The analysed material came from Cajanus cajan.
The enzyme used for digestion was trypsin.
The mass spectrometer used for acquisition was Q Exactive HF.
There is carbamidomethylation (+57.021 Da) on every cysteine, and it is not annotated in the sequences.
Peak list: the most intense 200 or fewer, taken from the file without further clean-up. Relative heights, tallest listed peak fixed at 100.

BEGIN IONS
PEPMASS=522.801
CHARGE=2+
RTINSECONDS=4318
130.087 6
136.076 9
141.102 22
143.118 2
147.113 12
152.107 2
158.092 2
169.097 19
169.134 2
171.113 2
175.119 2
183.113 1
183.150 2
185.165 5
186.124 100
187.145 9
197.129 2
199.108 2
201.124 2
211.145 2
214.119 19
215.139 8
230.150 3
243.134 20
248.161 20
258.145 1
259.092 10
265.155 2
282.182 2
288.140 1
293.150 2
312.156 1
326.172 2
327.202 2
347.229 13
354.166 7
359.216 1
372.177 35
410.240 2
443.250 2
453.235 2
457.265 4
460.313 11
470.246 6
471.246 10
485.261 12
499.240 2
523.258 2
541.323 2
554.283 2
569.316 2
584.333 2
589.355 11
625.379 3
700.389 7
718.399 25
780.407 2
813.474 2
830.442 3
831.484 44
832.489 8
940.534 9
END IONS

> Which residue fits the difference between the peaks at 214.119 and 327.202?
The two peaks differ by 113.083; this matches leucine or isoleucine (L/I), residue mass 113.084.

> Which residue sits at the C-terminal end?
Lysine [K].

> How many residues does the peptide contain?
9 residues long.

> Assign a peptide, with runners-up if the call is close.
NVIEELVTK
Match confidence: 99%

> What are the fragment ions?
147.113 (y1), 248.161 (y2), 347.229 (y3), 460.313 (y4), 589.355 (y5), 718.399 (y6), 831.484 (y7), 214.119 (b2), 327.202 (b3), 130.087 (y1-NH3), 230.150 (y2-H2O), 700.389 (y6-H2O), 813.474 (y7-H2O), 457.265 (y8-NH3++), 780.407 (b7-NH3), 186.124 (a2), 183.113 (internal-VT-H2O), 201.124 (internal-VT), 215.139 (internal-IE-CO), 243.134 (internal-IE), 259.092 (internal-EE), 354.166 (internal-IEE-H2O), 372.177 (internal-IEE), 443.250 (internal-ELVT), 471.246 (internal-VIEE), 485.261 (internal-IEEL), 832.489 (y7 M+1)

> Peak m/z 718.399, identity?
For m/z 718.399, the assignment is y6: the last 6 residues (EELVTK), charge 1+.